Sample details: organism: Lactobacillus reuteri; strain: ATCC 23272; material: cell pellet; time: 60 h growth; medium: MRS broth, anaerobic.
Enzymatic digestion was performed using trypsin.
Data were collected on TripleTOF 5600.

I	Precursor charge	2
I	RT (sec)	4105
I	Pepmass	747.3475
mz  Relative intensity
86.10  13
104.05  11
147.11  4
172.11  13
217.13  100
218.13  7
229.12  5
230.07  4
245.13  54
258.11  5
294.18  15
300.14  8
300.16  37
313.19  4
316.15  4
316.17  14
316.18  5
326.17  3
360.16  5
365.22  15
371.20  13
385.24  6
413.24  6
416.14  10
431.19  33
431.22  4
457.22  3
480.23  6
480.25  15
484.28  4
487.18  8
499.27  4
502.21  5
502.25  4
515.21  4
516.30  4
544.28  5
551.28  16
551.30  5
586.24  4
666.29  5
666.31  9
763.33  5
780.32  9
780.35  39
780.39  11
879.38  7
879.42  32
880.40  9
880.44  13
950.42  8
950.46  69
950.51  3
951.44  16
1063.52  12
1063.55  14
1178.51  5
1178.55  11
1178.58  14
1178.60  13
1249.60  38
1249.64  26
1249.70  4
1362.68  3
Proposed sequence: MLADLAVNDADAFK 99%
Modified residues: none
Calculated mass: 1492.7232 Da
Precursor mass error: -28.6 ppm
Cleavages seen: 13 of 13
Protein match: Large ribosomal subunit protein bL20 (rplT, A5VKX2)
Protein positions: 93-106
Species: Limosilactobacillus reuteri
Neutral mass: 1492.680 Da
Residues whose order the peaks leave open: none
Identified fragments:
86.10 imm(L/I)
104.05 imm(M)
147.11 y1
217.13 a2
229.12 internal-DL
230.07 internal-ND
245.13 b2
258.11 internal-ADA
294.18 y2
300.16 internal-LAD
316.17 b3
365.22 y3
371.20 internal-ADLA
413.24 internal-LADL
416.14 internal-NDAD
431.19 b4
431.22 y8-H2O++
480.25 y4
544.28 b5
551.28 y5
666.31 y6
763.33 y7-NH3
780.35 y7
879.42 y8
950.46 y9
1063.55 y10
1178.58 y11
1249.60 y12
1362.68 y13